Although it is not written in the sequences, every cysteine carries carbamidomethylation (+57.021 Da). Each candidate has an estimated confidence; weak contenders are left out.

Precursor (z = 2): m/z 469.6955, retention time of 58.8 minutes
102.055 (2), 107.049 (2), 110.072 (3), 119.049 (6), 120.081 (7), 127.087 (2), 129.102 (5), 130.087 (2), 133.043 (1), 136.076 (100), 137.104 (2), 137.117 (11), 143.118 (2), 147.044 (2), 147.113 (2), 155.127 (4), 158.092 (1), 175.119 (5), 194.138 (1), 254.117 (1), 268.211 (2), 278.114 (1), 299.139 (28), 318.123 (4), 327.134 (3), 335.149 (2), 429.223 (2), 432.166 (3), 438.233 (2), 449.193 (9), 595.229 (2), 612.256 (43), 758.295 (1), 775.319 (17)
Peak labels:
C(cam) immonium 133.043
Y immonium 136.076
y1-NH3 158.092
y1 175.119
YN internal 278.114
a2 299.139
y2-NH3 318.123
b2 327.134
y2 335.149
y3-NH3 432.166
y3 449.193
y4-NH3 595.229
y4 612.256
y5-NH3 758.295
y5 775.319
Ranking:
1) YYYNCR (firm)
Modifications: only the fixed ones; Formula: C42H55N11O12S; Protein: WW domain-containing adapter protein with coiled-coil (WAC, Q9BTA9); Residues: 146-151; Organism: Homo sapiens; Order not fixed by the main ion series: none

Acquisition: The sample under study is from Homo sapiens. Recorded for this sample: material: formalin-fixed paraffin-embedded tumor tissue; clinical group: diffuse large B-cell lymphoma; mixed: patient tumor and super-SILAC cell line standard; extract: tryptic peptides, strong anion exchange fractionation. The protease used was trypsin. The method of fragmentation was HCD.